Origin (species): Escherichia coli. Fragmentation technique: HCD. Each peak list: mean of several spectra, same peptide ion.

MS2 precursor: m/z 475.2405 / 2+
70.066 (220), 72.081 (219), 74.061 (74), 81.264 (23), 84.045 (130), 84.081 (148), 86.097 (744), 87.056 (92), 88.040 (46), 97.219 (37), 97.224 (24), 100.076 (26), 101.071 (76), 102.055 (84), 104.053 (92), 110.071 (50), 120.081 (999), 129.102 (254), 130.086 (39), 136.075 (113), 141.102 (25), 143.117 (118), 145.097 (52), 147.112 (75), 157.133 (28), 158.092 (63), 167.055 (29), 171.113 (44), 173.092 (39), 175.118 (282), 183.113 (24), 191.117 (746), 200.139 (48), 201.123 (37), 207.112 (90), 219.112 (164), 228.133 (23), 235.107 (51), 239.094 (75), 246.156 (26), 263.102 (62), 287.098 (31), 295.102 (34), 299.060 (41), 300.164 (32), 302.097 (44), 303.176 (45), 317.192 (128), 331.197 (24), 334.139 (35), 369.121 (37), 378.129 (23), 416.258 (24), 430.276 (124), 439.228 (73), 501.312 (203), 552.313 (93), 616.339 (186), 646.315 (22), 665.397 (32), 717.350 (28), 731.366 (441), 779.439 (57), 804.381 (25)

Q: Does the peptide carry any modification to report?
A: No, none to report.

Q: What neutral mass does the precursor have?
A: Take the m/z, subtract 1.00728, multiply what remains by 2, and you get 948.466 Da.

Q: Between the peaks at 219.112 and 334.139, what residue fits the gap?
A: The gap equals 115.027 and corresponds to aspartate (D), which has a residue mass of 115.027.

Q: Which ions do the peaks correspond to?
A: 175.118 is y1; 246.156 is y2; 317.192 is y3; 430.276 is y4; 501.312 is y5; 616.339 is y6; 731.366 is y7; 219.112 is b2; 334.139 is b3; 158.092 is y1-NH3; 300.164 is y3-NH3; 191.117 is a2; 235.107 is int FD-CO; 263.102 is int FD; 302.097 is int DDA; 378.129 is int FDD; 86.097 is imm(L/I); 88.040 is imm(D); 120.081 is imm(F)

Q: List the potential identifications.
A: AFDDAIAAR - 99%

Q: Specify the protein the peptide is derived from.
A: Modulator of FtsH protease HflK (hflK, P0ABC7), residues 250 to 258.

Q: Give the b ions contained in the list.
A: b2 and b3.